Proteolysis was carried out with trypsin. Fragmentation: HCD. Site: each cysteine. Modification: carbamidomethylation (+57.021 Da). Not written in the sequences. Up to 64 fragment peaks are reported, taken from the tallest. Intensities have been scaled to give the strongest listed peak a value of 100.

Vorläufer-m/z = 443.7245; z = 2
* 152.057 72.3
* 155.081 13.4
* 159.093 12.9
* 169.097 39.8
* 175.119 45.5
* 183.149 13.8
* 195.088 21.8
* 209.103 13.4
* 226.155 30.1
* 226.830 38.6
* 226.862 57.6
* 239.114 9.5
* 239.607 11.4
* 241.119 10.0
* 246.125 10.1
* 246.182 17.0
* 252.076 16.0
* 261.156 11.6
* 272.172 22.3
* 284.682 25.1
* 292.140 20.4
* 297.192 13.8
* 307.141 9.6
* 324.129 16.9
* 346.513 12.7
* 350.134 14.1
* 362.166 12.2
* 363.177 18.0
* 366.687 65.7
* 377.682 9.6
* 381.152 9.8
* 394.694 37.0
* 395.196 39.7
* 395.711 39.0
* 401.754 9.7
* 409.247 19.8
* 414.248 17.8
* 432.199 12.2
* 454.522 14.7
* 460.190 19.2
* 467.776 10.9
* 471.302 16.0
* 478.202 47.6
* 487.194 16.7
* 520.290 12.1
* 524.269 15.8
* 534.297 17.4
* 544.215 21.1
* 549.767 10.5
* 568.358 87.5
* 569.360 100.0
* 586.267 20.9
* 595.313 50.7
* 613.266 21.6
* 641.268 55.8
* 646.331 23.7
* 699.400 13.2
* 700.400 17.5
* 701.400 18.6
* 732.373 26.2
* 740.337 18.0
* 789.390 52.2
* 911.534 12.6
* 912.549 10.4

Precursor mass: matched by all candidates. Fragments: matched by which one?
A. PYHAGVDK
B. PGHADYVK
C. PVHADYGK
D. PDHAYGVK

Candidate B.

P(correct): 99%
Peak annotations: {"b2": 155.081, "b5^2": 239.607, "y2": 246.182, "b3": 292.140, "int HAD": 324.129, "int ADY": 350.134, "b4": 363.177, "y6^2": 366.687, "int GHAD": 381.152, "y7^2": 395.196, "y3": 409.247, "b5-H2O": 460.190, "b5": 478.202, "int HADY": 487.194, "y4": 524.269, "y5": 595.313, "b6": 641.268, "y6": 732.373, "b7": 740.337, "y7": 789.390}